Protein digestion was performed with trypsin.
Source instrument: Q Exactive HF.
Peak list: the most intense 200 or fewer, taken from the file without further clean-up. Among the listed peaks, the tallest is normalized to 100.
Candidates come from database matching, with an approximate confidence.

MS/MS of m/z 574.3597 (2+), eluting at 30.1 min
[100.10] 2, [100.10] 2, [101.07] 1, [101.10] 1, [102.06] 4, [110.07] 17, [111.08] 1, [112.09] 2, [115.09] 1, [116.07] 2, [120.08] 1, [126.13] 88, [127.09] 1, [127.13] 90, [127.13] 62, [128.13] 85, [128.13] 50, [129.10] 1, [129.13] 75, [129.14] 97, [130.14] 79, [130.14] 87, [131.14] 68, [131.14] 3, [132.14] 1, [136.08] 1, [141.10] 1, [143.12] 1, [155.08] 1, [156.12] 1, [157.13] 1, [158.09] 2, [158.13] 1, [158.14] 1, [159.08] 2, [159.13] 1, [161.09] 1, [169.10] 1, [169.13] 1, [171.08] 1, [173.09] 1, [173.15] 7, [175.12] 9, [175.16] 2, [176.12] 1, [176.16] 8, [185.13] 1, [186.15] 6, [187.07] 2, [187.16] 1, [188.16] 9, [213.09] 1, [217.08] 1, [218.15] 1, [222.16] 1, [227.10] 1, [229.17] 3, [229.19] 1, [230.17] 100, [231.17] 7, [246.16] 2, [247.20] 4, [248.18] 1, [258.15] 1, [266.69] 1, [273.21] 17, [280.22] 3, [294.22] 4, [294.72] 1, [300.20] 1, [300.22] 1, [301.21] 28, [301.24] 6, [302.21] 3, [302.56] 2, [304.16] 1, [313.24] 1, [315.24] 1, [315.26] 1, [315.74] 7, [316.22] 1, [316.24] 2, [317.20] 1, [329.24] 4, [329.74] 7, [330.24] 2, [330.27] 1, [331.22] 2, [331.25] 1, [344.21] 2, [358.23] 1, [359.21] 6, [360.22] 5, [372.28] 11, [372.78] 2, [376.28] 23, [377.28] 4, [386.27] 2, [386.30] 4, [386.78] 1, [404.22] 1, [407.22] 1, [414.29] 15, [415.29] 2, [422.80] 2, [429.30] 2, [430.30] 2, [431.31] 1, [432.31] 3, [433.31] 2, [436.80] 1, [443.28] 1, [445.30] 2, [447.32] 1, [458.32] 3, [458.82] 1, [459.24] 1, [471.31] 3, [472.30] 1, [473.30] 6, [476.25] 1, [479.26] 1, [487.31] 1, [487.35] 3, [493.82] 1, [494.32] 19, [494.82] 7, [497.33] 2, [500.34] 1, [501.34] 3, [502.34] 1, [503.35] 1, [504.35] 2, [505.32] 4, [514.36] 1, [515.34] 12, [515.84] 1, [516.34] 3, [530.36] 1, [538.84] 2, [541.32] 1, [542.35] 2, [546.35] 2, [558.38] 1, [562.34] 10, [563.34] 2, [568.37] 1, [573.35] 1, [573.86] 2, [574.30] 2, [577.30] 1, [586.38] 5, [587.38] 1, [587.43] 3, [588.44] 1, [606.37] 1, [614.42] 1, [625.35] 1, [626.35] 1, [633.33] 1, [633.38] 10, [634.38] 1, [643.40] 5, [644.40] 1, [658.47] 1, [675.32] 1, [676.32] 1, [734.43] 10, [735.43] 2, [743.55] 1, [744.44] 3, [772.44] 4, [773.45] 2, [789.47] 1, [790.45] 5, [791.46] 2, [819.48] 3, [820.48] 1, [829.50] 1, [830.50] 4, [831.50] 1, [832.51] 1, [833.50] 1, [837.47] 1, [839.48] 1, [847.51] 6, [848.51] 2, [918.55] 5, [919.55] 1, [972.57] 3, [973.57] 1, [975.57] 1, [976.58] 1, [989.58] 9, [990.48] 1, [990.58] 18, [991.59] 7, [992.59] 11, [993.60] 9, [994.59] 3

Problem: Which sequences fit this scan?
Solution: [TMT6plex]-ALTAGEK[TMT6plex] [firm, 99%]

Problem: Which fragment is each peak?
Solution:
m/z 102.06: immonium E
m/z 126.13: reporter
m/z 127.13: reporter
m/z 127.13: reporter
m/z 128.13: reporter
m/z 128.13: reporter
m/z 129.13: reporter
m/z 129.14: reporter
m/z 130.14: reporter
m/z 130.14: reporter
m/z 131.14: reporter
m/z 131.14: reporter
m/z 132.14: reporter iso1
m/z 230.17: intact tag
m/z 231.17: intact tag iso1
m/z 273.21: a1
m/z 301.21: b1
m/z 302.21: b1 iso1
m/z 376.28: y1
m/z 377.28: y1 iso1
m/z 386.30: a2
m/z 414.29: b2
m/z 415.29: b2 iso1
m/z 487.31: y2-H2O
m/z 487.35: a3
m/z 497.33: b3-H2O
m/z 505.32: y2
m/z 515.34: b3
m/z 516.34: b3 iso1
m/z 558.38: a4
m/z 562.34: y3
m/z 563.34: y3 iso1
m/z 568.37: b4-H2O
m/z 586.38: b4
m/z 587.38: b4 iso1
m/z 633.38: y4
m/z 634.38: y4 iso1
m/z 643.40: b5
m/z 644.40: b5 iso1
m/z 734.43: y5
m/z 735.43: y5 iso1
m/z 744.44: a6
m/z 772.44: b6
m/z 773.45: b6 iso1
m/z 829.50: y6-H2O
m/z 847.51: y6
m/z 848.51: y6 iso1